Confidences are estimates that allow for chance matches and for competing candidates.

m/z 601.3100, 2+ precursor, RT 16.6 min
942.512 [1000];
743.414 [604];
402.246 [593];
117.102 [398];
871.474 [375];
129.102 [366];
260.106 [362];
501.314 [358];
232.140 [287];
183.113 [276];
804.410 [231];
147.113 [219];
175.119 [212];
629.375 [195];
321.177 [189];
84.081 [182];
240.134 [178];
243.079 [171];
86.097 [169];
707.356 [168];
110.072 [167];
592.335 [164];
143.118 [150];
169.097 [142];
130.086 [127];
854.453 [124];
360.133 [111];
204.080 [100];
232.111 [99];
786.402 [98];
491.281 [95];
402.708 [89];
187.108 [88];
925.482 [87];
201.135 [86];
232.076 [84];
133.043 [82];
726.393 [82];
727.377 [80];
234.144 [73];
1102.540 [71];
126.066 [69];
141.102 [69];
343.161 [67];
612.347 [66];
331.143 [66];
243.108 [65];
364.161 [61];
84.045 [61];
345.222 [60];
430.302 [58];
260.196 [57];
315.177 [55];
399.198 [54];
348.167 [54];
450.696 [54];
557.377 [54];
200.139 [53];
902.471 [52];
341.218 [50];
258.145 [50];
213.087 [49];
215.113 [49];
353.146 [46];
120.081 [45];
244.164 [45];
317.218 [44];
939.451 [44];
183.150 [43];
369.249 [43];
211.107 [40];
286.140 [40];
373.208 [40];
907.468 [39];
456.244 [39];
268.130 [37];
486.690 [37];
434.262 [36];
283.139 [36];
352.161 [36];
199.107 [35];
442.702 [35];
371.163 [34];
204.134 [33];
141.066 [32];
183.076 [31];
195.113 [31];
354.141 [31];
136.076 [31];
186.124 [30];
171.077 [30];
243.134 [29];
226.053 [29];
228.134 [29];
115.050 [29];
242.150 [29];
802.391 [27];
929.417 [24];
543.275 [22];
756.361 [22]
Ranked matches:
* VC(cam)AQNQVGIGR 99%
Modified residues: carbamidomethylation on C2
Calculated mass: 1200.6033 Da
Mass error: +1.8 ppm
Matched intensity: 49%
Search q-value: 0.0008
From protein: Titin (Ttn, A2ASS6)
Position in protein: 20366-20376
Protein's organism: Mus musculus
Measured neutral mass: 1200.605 Da
Ion assignments: Imm-Q-NH3 84.05 | Imm-L/I 86.10 | Imm-C(cam) 133.04 | y1 175.12 | int. QV-CO 200.14 | int. C(cam)A-CO 204.08 | y2-NH3 215.11 | int. QV 228.13 | int. C(cam)A 232.08 | a2 232.11 | y2 232.14 | int. QN 243.11 | b2 260.11 | b3 331.14 | y3 345.22 | int. C(cam)AQ 360.13 | int. NQVG 399.20 | y4 402.25 | y5 501.31 | y6-NH3 612.35 | y6 629.38 | y7-NH3 726.39 | y7 743.41 | y8-NH3 854.45 | y8 871.47 | y9-NH3 925.48 | y9 942.51 | y10 1102.54

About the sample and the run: Derived from Mus musculus. Recorded for this sample: strain: C57BL/6; material: knee joint cartilage; health: osteoarthritis (anterior cruciate ligament transection). The digestion used trypsin. Note that the instrument was Q Exactive HF.